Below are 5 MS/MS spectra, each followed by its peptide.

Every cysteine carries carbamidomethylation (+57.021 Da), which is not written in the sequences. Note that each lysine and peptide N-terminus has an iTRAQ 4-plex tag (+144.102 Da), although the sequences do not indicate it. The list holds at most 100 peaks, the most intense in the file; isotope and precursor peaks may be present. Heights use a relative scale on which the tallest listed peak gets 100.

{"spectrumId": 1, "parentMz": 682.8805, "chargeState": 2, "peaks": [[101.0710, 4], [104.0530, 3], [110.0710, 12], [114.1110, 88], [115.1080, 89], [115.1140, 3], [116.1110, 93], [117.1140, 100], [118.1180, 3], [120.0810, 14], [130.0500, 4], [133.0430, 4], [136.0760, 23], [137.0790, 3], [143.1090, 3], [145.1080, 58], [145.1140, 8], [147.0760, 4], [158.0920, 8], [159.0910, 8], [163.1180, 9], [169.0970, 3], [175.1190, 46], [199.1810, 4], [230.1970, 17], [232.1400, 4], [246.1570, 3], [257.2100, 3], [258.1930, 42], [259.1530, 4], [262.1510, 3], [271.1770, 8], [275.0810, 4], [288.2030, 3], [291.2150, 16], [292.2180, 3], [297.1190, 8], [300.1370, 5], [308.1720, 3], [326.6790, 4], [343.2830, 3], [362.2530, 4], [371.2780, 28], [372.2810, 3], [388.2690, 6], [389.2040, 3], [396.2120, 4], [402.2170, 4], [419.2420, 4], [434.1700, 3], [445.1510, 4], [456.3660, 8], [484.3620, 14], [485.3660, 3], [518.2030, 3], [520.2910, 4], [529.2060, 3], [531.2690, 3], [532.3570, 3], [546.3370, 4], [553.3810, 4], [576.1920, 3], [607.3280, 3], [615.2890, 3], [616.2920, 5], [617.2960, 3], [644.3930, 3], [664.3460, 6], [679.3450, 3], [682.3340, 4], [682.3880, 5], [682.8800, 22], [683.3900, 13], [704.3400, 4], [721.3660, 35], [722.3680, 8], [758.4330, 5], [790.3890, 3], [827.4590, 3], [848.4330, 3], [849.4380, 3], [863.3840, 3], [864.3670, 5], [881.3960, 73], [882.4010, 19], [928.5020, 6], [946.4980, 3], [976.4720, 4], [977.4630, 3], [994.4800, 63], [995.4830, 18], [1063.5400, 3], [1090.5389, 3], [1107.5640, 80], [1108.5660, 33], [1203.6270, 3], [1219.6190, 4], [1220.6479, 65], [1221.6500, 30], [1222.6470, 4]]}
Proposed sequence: ILLCGGSTMLR
Probability correct: 0.99
Modifications: only the fixed ones
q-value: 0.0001
From protein: Actin-like protein 7A (Actl7a, Q9QY84)
Taxon: Mus musculus
Specificity: one end was not made by the enzyme
Fragment assignments:
175.12 y1 +R
288.20 y2 +L
419.24 y3 +M
520.29 y4 +T
607.33 y5 +S
664.35 y6 +G
721.37 y7 +G
881.40 y8 +C
994.48 y9 +L
1107.56 y10 +L
258.19 b1 +I
371.28 b2 +L
484.36 b3 +L
644.39 b4 +C
758.43 b6 +GG
158.09 y1-NH3
271.18 y2-NH3
402.22 y3-NH3
704.34 y7-NH3
863.38 y8-H2O
864.37 y8-NH3
976.47 y9-H2O
977.46 y9-NH3
1090.54 y10-NH3
827.46 b7-H2O
928.50 b8-H2O
230.20 a1
343.28 a2
456.37 a3
682.88 precursor++
275.08 internal CGG
104.05 M immonium
133.04 C(cam) immonium
145.11 cleaved tag
114.11 reporter ion
115.11 reporter ion
115.11 reporter ion
116.11 reporter ion
117.11 reporter ion
118.12 reporter ion isotope
372.28 b2 isotope
485.37 b3 isotope
722.37 y7 isotope
882.40 y8 isotope
995.48 y9 isotope
1108.57 y10 isotope

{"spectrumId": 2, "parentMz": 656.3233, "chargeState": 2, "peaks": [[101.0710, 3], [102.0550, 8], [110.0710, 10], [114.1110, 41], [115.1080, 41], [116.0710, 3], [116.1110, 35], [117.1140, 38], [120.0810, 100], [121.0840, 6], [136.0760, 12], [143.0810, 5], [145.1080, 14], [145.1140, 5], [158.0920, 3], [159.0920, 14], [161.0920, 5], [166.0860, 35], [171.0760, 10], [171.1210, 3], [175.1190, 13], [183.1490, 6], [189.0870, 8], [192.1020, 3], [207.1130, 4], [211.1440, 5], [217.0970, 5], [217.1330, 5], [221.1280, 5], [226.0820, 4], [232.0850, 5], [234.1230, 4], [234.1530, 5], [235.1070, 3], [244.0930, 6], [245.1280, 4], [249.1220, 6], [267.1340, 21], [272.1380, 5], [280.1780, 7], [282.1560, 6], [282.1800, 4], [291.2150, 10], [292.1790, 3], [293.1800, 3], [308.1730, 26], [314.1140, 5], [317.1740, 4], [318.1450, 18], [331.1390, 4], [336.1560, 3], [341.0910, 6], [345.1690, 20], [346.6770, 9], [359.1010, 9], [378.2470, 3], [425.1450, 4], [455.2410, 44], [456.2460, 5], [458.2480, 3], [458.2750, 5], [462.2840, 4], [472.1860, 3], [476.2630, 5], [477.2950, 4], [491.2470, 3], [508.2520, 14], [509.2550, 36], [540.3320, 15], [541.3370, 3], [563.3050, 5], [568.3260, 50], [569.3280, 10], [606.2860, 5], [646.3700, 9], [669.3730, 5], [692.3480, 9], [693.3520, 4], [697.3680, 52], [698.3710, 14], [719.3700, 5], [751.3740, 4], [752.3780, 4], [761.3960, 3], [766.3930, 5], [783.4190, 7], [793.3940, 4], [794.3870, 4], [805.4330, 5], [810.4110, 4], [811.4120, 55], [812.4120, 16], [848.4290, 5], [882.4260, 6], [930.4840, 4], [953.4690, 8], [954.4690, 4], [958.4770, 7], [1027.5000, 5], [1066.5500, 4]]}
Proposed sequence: YFLENFSTF
Probability correct: 0.99
Modifications: only the fixed ones
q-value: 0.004
From protein: EF-hand calcium-binding domain-containing protein 6 (Efcab6, Q6P1E8)
Taxon: Mus musculus
Specificity: one end was not made by the enzyme
Fragment assignments:
166.09 y1 +F
267.13 y2 +T
308.17 b1 +Y
455.24 b2 +F
568.33 b3 +L
697.37 b4 +E
811.41 b5 +N
958.48 b6 +F
249.12 y2-H2O
336.16 y3-H2O
793.39 b5-H2O
794.39 b5-NH3
1027.50 b7-H2O
280.18 a1
540.33 a3
669.37 a4
783.42 a5
930.48 a6
161.09 internal ST-CO
171.08 internal ST-H2O
189.09 internal ST
207.11 internal FS-CO
217.10 internal FS-H2O
226.08 internal EN-H2O
235.11 internal FS
244.09 internal EN
102.06 E immonium
120.08 F immonium
136.08 Y immonium
145.11 cleaved tag
114.11 reporter ion
115.11 reporter ion
116.11 reporter ion
117.11 reporter ion
121.08 F immonium isotope
456.25 b2 isotope
541.34 a3 isotope
569.33 b3 isotope
698.37 b4 isotope
812.41 b5 isotope

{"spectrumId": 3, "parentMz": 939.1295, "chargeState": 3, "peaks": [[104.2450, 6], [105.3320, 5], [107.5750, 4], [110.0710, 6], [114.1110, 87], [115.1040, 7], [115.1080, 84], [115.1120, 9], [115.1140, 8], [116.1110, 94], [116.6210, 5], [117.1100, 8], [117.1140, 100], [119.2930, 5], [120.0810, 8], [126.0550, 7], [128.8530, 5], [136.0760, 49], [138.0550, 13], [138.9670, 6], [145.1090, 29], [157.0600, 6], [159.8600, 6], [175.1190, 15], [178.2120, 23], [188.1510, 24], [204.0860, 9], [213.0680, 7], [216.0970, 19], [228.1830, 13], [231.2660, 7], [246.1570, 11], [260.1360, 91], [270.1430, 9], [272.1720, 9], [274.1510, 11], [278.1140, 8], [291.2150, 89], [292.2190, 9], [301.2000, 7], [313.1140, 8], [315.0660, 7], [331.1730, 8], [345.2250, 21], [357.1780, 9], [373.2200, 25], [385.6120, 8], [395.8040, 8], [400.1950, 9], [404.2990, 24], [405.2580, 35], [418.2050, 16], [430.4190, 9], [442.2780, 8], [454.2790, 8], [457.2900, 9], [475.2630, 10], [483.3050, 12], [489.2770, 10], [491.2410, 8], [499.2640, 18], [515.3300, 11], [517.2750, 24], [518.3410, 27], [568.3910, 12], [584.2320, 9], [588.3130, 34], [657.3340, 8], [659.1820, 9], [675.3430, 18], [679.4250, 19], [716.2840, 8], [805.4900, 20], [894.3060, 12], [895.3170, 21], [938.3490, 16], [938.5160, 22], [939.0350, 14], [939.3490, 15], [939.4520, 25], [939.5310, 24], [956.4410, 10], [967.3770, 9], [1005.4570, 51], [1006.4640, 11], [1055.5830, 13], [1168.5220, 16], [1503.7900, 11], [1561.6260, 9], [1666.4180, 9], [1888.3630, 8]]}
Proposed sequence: EGSVASTNDYVSQNYSYSSILNK with an M+1 precursor
Probability correct: 0.98
Modifications: only the fixed ones
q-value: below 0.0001
From protein: Ubiquitin carboxyl-terminal hydrolase 47 (Usp47, Q8BY87)
Taxon: Mus musculus
Fragment assignments:
291.22 y1 +K
405.26 y2 +N
518.34 y3 +L
805.49 y6 +SSI
1055.58 y8 +SY
274.15 b1 +E
331.17 b2 +G
418.21 b3 +S
517.28 b4 +V
588.31 b5 +A
675.34 b6 +S
1005.46 b9 +TND
1168.52 b10 +Y
400.20 b3-H2O
499.26 b4-H2O
657.33 b6-H2O
246.16 a1
489.28 a4
136.08 Y immonium
145.11 cleaved tag
114.11 reporter ion
115.10 reporter ion
115.11 reporter ion
115.11 reporter ion
115.11 reporter ion
116.11 reporter ion
117.11 reporter ion
117.11 reporter ion
292.22 y1 isotope
1006.46 b9 isotope

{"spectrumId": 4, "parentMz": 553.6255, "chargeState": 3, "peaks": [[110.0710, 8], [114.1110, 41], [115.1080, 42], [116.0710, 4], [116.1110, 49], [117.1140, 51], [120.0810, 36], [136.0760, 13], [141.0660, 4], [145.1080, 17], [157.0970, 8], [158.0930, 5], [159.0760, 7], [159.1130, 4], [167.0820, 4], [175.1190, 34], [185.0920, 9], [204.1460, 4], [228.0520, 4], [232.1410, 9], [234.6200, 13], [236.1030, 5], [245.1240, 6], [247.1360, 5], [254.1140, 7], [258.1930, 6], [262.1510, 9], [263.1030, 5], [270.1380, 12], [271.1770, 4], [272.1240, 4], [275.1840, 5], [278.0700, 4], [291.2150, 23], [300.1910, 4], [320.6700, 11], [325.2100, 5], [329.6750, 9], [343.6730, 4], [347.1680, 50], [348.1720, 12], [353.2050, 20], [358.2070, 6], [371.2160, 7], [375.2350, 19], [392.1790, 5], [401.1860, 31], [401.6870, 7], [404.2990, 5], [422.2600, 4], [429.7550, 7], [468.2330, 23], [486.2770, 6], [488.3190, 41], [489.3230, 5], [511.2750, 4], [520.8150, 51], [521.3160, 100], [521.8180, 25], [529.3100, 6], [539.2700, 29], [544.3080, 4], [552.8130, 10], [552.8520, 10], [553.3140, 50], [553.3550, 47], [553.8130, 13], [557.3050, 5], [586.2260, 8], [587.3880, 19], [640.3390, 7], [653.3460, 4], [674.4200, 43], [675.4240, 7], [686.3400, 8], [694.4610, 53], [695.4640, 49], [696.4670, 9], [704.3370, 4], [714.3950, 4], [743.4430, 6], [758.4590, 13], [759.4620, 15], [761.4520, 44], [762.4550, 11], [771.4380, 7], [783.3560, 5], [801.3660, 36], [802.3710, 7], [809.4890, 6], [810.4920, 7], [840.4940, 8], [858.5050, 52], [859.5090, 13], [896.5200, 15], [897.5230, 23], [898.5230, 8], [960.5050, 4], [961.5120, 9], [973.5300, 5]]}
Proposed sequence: AHN(+0.98)AFDPSSVLLSR
Probability correct: 0.99
Modifications: deamidation on N3
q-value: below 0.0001
From protein: Lysosomal Pro-X carboxypeptidase (Prcp, Q7TMR0)
Taxon: Mus musculus
Fragment assignments:
175.12 y1 +R
262.15 y2 +S
375.24 y3 +L
488.32 y4 +L
587.39 y5 +V
674.42 y6 +S
761.45 y7 +S
858.51 y8 +P
429.76 y8++
973.53 y9 +D
353.21 b2 +AH
468.23 b3 +N(+0.98)
234.62 b3++
539.27 b4 +A
270.14 b4++
686.34 b5 +F
343.67 b5++
801.37 b6 +D
401.19 b6++
158.09 y1-NH3
245.12 y2-NH3
358.21 y3-NH3
743.44 y7-H2O
840.49 y8-H2O
783.36 b6-H2O
392.18 b6-H2O++
325.21 a2
511.28 a4
157.10 internal PS-CO
167.08 internal PS-H2O
185.09 internal PS
254.11 internal PSS-H2O
263.10 internal FD
272.12 internal PSS
300.19 internal SVL
110.07 H immonium
120.08 F immonium
145.11 cleaved tag
114.11 reporter ion
115.11 reporter ion
116.11 reporter ion
117.11 reporter ion
401.69 b6++ isotope
489.32 y4 isotope
675.42 y6 isotope
762.46 y7 isotope
802.37 b6 isotope
859.51 y8 isotope

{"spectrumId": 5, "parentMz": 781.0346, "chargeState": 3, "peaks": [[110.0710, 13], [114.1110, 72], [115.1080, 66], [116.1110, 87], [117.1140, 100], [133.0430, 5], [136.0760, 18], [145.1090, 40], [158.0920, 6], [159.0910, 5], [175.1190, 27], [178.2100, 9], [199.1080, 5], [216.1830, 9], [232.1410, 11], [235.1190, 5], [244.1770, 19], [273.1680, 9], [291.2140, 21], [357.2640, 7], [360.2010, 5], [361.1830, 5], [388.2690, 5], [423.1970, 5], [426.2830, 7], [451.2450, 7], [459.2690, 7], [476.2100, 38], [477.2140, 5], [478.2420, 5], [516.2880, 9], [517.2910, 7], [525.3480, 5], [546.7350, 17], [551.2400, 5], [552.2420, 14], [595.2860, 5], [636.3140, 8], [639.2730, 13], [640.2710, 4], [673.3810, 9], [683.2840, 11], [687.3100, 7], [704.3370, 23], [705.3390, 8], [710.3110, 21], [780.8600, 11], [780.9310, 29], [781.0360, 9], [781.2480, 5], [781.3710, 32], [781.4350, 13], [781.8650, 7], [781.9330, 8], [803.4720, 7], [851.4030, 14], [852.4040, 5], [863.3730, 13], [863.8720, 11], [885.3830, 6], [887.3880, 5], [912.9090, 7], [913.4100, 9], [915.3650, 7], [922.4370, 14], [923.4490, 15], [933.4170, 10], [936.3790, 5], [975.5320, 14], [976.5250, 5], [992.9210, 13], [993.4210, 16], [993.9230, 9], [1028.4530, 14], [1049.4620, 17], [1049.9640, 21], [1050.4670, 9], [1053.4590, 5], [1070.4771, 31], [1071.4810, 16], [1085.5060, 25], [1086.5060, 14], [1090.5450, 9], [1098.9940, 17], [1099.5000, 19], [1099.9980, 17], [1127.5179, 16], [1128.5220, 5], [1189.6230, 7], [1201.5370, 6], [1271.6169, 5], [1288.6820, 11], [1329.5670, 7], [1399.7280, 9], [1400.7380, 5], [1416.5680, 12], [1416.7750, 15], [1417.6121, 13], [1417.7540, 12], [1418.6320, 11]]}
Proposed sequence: VICVGLNYADHCQEQNVR + a sodium ion in place of a proton (+21.982 Da) (site open)
Probability correct: 0.90
From protein: Oxaloacetate tautomerase Fahd2a, mitochondrial (Fahd2a, Q3TC72)
Taxon: Mus musculus
Fragment assignments:
175.12 y1 +R
516.29 y4 +QNV
933.42 y7 +CQE
1070.48 y8 +H
863.37 y14++
912.91 y15++ +V
992.92 y16++ +C
1049.46 y17++ +I
244.18 b1 +V
357.26 b2 +I
673.38 b5 +CVG
1271.62 b10
913.41 b14++
158.09 y1-NH3
1053.46 y8-NH3
216.18 a1
781.04 precursor+++
110.07 H immonium
133.04 C(cam) immonium
136.08 Y immonium
145.11 cleaved tag
114.11 reporter ion
115.11 reporter ion
116.11 reporter ion
117.11 reporter ion
863.87 y14++ isotope
993.42 y16++ isotope
993.92 y16++ 2nd isotope
1049.96 y17++ isotope
1050.47 y17++ 2nd isotope
1071.48 y8 isotope

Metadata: The sample material stems from Mus musculus. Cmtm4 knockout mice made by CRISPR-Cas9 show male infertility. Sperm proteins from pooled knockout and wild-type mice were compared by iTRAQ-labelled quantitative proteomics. The sample: material: sperm; itraq mix: Cmtm4 knockout and wild type. The proteins had been digested by trypsin. The data come from Q Exactive.